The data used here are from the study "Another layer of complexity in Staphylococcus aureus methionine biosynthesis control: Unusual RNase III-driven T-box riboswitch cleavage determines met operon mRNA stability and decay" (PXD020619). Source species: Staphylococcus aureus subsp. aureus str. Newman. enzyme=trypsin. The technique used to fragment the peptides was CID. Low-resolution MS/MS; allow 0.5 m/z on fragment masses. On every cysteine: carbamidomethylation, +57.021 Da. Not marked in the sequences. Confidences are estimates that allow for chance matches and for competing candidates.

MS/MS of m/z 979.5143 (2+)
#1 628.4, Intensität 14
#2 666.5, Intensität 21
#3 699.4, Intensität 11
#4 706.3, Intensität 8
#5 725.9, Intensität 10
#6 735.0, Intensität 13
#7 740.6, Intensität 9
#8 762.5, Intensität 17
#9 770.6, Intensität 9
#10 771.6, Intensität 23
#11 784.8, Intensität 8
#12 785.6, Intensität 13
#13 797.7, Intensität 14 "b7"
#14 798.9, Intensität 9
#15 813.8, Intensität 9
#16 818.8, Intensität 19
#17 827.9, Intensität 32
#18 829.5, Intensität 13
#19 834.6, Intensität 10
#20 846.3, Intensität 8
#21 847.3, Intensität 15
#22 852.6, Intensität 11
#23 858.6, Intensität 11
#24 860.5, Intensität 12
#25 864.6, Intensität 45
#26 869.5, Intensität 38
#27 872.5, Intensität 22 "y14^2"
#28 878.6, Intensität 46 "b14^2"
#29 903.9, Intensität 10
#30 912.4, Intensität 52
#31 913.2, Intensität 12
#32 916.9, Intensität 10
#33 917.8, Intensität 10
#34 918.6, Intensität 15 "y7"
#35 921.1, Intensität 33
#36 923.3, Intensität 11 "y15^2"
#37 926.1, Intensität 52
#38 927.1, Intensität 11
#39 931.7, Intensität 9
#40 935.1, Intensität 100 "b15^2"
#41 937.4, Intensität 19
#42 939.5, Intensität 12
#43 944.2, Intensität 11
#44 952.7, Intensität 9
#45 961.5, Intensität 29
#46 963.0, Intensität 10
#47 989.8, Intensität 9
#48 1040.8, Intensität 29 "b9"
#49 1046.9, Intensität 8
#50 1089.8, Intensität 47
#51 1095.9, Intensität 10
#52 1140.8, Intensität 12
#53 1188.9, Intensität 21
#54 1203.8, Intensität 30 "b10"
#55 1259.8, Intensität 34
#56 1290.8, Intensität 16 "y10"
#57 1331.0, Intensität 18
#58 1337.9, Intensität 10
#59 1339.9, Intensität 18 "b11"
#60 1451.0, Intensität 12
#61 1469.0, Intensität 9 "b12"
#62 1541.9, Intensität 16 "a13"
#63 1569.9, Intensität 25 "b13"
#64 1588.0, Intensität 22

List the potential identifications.
ITLGFK[+8.0142]EDQYK[+8.0142]ETWLA
Assignment confidence: 0.99